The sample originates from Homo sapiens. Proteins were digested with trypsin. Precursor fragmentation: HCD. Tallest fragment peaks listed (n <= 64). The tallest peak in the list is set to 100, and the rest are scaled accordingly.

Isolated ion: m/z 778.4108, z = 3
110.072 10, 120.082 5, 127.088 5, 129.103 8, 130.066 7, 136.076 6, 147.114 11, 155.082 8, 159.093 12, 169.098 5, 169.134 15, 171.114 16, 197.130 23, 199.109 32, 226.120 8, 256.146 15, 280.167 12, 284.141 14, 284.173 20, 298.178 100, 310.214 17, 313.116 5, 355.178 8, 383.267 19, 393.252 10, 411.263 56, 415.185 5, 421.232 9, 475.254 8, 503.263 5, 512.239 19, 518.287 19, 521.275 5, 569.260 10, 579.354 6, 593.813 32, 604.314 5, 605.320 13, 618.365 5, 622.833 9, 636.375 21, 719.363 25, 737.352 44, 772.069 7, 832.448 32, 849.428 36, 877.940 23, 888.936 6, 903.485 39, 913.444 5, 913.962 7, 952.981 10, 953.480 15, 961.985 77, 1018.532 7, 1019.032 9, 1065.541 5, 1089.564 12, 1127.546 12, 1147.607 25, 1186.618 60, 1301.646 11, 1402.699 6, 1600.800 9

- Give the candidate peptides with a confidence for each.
  TPVLPAGPPTTDPWALNSPHHK 99%

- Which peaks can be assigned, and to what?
  immonium H: 110.072
int GP-CO: 127.088
y1-H2O: 129.103
y1: 147.114
int GP: 155.082
immonium W: 159.093
int PA: 169.098
int PV-CO: 169.134
a2: 171.114
int PV: 197.130
b2: 199.109
int PAG: 226.120
int PW-CO: 256.146
b3-H2O: 280.167
int PW: 284.141
y2: 284.173
b3: 298.178
int PVL: 310.214
int PWA: 355.178
a4: 383.267
b4-H2O: 393.252
b4: 411.263
int PTTD: 415.185
y3: 421.232
int PPTTD: 512.239
y4: 518.287
int PAGPPT: 521.275
b6: 579.354
y10(2+): 593.813
y5: 605.320
b7-H2O: 618.365
b7: 636.375
y6: 719.363
y7: 832.448
y15(2+): 849.428
y16(2+): 877.940
y8: 903.485
y18-H2O(2+): 952.981
y18-NH3(2+): 953.480
y18(2+): 961.985
y19(2+): 1018.532
y19(2+) M+1: 1019.032
y9: 1089.564
b12: 1147.607
y10: 1186.618
y11: 1301.646
y12: 1402.699
y14: 1600.800